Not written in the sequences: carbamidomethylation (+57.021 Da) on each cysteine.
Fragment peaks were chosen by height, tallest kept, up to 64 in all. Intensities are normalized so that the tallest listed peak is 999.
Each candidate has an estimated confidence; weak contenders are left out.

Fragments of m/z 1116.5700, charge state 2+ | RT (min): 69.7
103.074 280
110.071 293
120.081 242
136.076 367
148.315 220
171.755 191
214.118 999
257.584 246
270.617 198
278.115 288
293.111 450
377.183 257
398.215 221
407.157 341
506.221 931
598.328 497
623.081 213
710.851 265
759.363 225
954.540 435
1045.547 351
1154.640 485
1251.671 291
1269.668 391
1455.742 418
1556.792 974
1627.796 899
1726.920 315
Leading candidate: VNYEVATWDSIATALSLNHK
Match confidence: confident
Competing matches: none found
Mods: none
Precursor error: +1.4 ppm
Explained intensity: 70%
Cleavages seen: 10 of 19
Protein's organism: Homo sapiens
Labelled peaks:
103.074 280 ?
110.071 293 H immonium
120.081 242 ?
136.076 367 Y immonium
148.315 220 ?
171.755 191 ?
214.118 999 b2
257.584 246 ?
270.617 198 ?
278.115 288 ?
293.111 450 int YE
377.183 257 b3
398.215 221 y3
407.157 341 int NYE
506.221 931 b4
598.328 497 y5
623.081 213 ?
710.851 265 ?
759.363 225 b7-H2O
954.540 435 y9
1045.547 351 ?
1154.640 485 y11
1251.671 291 y12-H2O
1269.668 391 y12
1455.742 418 y13
1556.792 974 y14
1627.796 899 ?
1726.920 315 y16

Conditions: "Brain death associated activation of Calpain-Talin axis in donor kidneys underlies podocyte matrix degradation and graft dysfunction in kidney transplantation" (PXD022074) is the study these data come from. organism=Homo sapiens. Experimental condition: run type: fraction series; material: kidney cortex biopsy, pooled; fraction: gel slice 06. Protease: trypsin. What were the spectra measured on? Q Exactive HF.